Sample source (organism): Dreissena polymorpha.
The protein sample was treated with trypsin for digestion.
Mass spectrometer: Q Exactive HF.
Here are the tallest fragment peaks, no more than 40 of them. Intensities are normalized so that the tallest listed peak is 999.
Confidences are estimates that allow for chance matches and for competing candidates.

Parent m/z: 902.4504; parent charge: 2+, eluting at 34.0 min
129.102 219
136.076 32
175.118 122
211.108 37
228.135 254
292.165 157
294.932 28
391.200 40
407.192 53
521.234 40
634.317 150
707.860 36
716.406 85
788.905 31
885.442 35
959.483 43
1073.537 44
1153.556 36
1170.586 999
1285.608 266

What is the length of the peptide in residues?
It contains 16 residues.

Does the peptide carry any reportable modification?
Negative.

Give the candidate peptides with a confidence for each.
INYKDPNNEGNASLVR, probability 0.99

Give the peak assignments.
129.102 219 ?
136.076 32 immonium Y
175.118 122 y1
211.108 37 b2-NH3
228.135 254 b2
292.165 157 internal YK
294.932 28 ?
391.200 40 b3
407.192 53 internal YKD
521.234 40 internal NYKD
634.317 150 b5
707.860 36 ?
716.406 85 y7
788.905 31 y14++
885.442 35 ?
959.483 43 y9
1073.537 44 y10
1153.556 36 y11-NH3
1170.586 999 y11
1285.608 266 y12

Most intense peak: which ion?
The peak at m/z 1170.586 is y11: the last 11 residues (PNNEGNASLVR), charge 1+.

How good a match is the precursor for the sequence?
Error -2.7 ppm vs. calculated m/z 902.4528.

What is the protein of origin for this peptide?
Guanine nucleotide-binding protein subunit alpha (DPMN_029483, A0A9D4LWJ1), residues 93 to 108.

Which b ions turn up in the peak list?
b2, b3 and b5.